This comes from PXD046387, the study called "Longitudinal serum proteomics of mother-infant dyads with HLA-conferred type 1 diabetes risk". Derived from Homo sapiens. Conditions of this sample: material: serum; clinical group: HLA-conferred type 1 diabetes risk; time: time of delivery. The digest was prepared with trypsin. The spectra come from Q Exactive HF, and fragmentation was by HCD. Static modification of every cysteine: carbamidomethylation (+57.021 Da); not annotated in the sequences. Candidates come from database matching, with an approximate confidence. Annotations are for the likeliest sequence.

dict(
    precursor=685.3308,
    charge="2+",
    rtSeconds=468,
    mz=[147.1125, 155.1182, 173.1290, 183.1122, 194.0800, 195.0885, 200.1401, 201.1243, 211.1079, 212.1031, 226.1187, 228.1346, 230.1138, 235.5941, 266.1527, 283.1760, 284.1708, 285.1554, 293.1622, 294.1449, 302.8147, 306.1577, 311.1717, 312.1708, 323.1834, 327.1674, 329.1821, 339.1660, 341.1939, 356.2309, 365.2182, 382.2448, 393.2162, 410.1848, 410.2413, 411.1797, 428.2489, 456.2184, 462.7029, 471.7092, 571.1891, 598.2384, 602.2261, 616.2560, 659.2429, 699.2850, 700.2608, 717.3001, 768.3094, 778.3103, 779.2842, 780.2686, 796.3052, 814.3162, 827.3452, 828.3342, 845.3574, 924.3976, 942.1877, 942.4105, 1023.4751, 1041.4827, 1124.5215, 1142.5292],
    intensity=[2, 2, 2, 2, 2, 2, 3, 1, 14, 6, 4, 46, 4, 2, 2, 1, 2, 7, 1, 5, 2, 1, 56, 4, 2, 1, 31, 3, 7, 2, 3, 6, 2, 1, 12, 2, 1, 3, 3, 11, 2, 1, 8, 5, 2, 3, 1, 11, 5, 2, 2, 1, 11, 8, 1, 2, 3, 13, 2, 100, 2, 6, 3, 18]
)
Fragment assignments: 147.1125 -> y1+, 284.1708 -> y2+, 341.1939 -> y3+, 456.2184 -> y4+, 616.2560 -> y5+, 717.3001 -> y6+, 845.3574 -> y7+, 942.4105 -> y8+, 471.7092 -> y8++, 1041.4827 -> y9+, 1142.5292 -> y10+, 228.1346 -> b2+, 329.1821 -> b3+, 428.2489 -> b4+, 323.1834 -> y3-H2O+, 598.2384 -> y5-H2O+, 699.2850 -> y6-H2O+, 827.3452 -> y7-H2O+, 828.3342 -> y7-NH3+, 924.3976 -> y8-H2O+, 462.7029 -> y8-H2O++, 1023.4751 -> y9-H2O+, 1124.5215 -> y10-H2O+, 211.1079 -> b2-NH3+, 311.1717 -> b3-H2O+, 410.2413 -> b4-H2O+, 200.1401 -> a2+, 173.1290 -> TV-CO internal, 183.1122 -> TV-H2O internal, 195.0885 -> GH internal, 201.1243 -> TV internal, 212.1031 -> QT-H2O internal, 226.1187 -> PQ internal, 230.1138 -> QT internal, 327.1674 -> PQT internal, 602.2261 -> PQTCD internal, 659.2429 -> PQTCDG internal
Ranking: {"VQTVPQTCDGHK": "99%"}
Mods: only the fixed ones
Calculated mass: 1368.6456 Da
Bond coverage: 10 of 11
Protein's organism: Homo sapiens
Precursor neutral mass: 1368.647 Da
Order not shown by the fragments: V1-Q2